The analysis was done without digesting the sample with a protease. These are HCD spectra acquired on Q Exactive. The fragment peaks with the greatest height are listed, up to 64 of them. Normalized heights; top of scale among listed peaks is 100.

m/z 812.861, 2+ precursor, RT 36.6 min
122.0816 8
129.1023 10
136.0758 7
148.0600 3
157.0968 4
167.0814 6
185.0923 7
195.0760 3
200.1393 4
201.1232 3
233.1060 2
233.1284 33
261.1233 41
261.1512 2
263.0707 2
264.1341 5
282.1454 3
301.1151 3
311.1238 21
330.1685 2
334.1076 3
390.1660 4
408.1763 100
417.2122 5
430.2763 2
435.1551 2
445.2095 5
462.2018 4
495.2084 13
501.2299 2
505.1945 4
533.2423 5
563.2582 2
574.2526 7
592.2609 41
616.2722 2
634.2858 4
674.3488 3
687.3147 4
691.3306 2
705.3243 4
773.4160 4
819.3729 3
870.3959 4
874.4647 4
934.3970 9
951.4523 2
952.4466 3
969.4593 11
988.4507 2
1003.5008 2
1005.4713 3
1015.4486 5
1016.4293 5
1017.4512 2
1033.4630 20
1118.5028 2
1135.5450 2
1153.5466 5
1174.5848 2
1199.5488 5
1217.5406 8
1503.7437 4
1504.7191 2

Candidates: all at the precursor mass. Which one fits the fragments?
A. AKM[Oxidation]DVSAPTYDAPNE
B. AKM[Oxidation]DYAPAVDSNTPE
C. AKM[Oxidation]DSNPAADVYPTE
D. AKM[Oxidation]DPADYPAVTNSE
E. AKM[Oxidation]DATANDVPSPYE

Answer E: AKM[Oxidation]DATANDVPSPYE.

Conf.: near certain, 99%
Annotated peaks:
- imm(Y), 136.08
- y1, 148.06
- internal-PS-CO, 157.10
- internal-PS-H2O, 167.08
- internal-PS, 185.09
- b2, 200.14
- internal-PY-CO, 233.13
- internal-PY, 261.12
- internal-M[Oxidation]D, 263.07
- internal-PSP-H2O, 264.13
- internal-PSP, 282.15
- internal-AND, 301.12
- y2, 311.12
- internal-M[Oxidation]DA, 334.11
- y3-H2O, 390.17
- y3, 408.18
- internal-M[Oxidation]DAT, 435.16
- internal-PSPY, 445.21
- b4, 462.20
- y4, 495.21
- b5, 533.24
- y5-H2O, 574.25
- y5, 592.26
- b6-H2O, 616.27
- b6, 634.29
- b7-H2O, 687.31
- y6, 691.33
- b7, 705.32
- b8, 819.37
- b9-CH4SO, 870.40
- b9, 934.40
- b10-CH4SO, 969.46
- a10, 1005.47
- b10-H2O, 1015.45
- b10-NH3, 1016.43
- b10, 1033.46
- b12-CH4SO, 1153.55
- b12, 1217.54